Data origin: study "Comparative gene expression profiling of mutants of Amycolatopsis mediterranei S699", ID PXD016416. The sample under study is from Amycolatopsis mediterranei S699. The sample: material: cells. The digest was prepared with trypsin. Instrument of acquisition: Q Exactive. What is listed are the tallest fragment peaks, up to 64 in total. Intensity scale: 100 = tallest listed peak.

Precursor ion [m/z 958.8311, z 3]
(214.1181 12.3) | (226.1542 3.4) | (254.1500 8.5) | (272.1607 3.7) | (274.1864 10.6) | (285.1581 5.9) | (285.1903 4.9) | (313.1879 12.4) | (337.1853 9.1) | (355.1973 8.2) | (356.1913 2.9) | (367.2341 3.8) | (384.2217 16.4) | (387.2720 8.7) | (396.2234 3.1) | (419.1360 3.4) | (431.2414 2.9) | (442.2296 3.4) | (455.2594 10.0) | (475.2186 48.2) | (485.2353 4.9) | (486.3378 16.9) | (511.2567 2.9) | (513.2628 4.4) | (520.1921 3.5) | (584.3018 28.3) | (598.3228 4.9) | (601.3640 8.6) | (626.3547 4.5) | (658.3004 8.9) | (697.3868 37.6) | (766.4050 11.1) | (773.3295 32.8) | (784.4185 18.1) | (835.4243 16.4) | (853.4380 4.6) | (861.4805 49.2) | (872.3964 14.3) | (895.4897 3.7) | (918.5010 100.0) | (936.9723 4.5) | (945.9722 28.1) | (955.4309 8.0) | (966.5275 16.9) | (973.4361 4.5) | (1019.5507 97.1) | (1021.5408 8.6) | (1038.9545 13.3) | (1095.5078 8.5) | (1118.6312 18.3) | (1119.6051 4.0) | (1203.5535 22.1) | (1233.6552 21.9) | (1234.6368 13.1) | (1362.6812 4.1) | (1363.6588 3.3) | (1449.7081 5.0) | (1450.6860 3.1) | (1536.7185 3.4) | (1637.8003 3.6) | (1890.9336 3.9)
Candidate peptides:
  AAAVAAEISSIPGVTSSEDVTGPYDVIVR: confident
Calculated monoisotopic mass: 2873.4658 Da | Mass error: +2.0 ppm | Matched intensity: 74% | Bonds covered: 20 of 28 | Protein: Lrp/AsnC family transcriptional regulator (RAM_08855, A0A9R0NTF5) | Organism: Amycolatopsis mediterranei
Fragment matches:
274.1864: y2
387.2720: y3
486.3378: y4
601.3640: y5
861.4805: y7
431.2414: y7(2+)
918.5010: y8
1019.5507: y9
1118.6312: y10
1233.6552: y11
1362.6812: y12
1449.7081: y13
1637.8003: y15
1890.9336: y18
945.9722: y18(2+)
214.1181: b3
313.1879: b4
384.2217: b5
455.2594: b6
584.3018: b7
697.3868: b8
784.4185: b9
936.9723: y18-18(2+)
766.4050: b9-18
853.4380: b10-18
966.5275: b11-18
285.1903: a4
254.1500: internal-PGV
355.1973: internal-SIPG
367.2341: internal-IPGV
419.1360: internal-SSED
442.2296: internal-PGVTS
475.2186: internal-PYDV